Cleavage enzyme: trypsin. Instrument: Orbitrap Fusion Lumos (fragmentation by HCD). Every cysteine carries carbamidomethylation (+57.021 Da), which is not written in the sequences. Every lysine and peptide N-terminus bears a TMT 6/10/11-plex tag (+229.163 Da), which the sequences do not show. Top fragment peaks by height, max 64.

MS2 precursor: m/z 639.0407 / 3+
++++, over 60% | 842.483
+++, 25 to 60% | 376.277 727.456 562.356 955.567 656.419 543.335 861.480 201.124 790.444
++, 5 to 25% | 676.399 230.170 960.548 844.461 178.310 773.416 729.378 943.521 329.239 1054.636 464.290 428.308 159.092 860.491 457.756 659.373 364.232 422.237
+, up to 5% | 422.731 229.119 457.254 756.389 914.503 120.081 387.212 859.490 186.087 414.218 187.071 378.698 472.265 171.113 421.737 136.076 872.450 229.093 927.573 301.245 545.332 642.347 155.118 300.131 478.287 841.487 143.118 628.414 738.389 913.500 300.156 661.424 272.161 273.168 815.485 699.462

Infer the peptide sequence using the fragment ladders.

At charge 3+, a precursor m/z of 639.0407 gives a neutral mass of 1914.100 Da.

For the y series, read from the C-terminus and start from water plus a proton (19.018):
y1 376.277: +357.259 = K(+229.16)
y2 562.356: +186.079 = W
y3 676.399: +114.043 = N
y4 790.444: +114.045 = N
y5 861.480: +71.036 = A
y6 960.548: +99.068 = V
Spacing between the final y ion and MH+: 954.56 = a stretch of undetermined residues

b ladder, read from the N-terminal end, beginning with a proton (1.007):
b1 329.239: +328.232 = V with the terminal +229.16
b2 428.308: +99.069 = V
b3 543.335: +115.027 = D
b4 656.419: +113.084 = L/I
b5 727.456: +71.037 = A
b6 842.483: +115.027 = D
b7 955.567: +113.084 = L/I
b8 1054.636: +99.069 = V

It matches VVDLADIVANNWK, which is 1914.098 Da by calculation. These steps cannot tell L from I.

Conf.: very high, 99%
Assignments: 143.12 is VA-CO internal | 159.09 is immonium W | 171.11 is VA internal | 186.09 is AN internal | 187.07 is AD internal | 201.12 is DL-CO internal | 229.09 is NN internal | 229.12 is DL internal | 230.17 is cleaved tag | 273.17 is y2-NH3++ | 300.13 is ANN internal | 300.16 is DLA internal | 301.25 is a1+ | 329.24 is b1+ | 376.28 is y1+ | 387.21 is y4-NH3++ | 422.73 is y5-NH3++ | 428.31 is b2+ | 472.27 is y6-NH3++ | 543.34 is b3+ | 545.33 is y2-NH3+ | 562.36 is y2+ | 656.42 is b4+ | 659.37 is y3-NH3+ | 676.40 is y3+ | 699.46 is a5+ | 727.46 is b5+ | 773.42 is y4-NH3+ | 790.44 is y4+ | 842.48 is b6+ | 844.46 is y5-NH3+ | 861.48 is y5+ | 927.57 is a7+ | 943.52 is y6-NH3+ | 955.57 is b7+ | 960.55 is y6+ | 1054.64 is b8+